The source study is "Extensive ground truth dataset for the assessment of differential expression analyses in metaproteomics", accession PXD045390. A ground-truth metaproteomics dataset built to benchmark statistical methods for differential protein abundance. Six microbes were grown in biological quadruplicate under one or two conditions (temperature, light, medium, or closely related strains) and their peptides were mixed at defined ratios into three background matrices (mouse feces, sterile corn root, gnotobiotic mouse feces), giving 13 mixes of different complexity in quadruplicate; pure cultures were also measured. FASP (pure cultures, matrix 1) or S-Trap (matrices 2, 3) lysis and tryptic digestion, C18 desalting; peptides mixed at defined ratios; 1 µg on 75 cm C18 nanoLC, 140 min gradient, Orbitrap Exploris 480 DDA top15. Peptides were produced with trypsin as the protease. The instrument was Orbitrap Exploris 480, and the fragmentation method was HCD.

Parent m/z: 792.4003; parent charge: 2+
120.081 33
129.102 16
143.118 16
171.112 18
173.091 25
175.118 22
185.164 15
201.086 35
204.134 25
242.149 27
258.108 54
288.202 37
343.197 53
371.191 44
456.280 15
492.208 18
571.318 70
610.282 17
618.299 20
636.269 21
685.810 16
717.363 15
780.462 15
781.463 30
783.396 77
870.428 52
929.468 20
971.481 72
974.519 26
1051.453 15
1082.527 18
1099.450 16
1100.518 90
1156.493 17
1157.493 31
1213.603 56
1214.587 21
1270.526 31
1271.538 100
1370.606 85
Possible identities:
1. AEGLIETSPDPADLR - 99%
Formula: C67H110N18O26
Theoretical neutral mass: 1582.7839 Da
Precursor error: +1.4 ppm
Matched intensity: 52%
Bond coverage: 10 of 14
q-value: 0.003
Peak labels:
- internal GL-CO, 143.118
- internal GL, 171.112
- a2, 173.091
- y1, 175.118
- b2, 201.086
- b3, 258.108
- y2, 288.202
- a4, 343.197
- b4, 371.191
- y5, 571.318
- y7, 783.396
- y8, 870.428
- y9, 971.481
- y10, 1100.518
- y11, 1213.603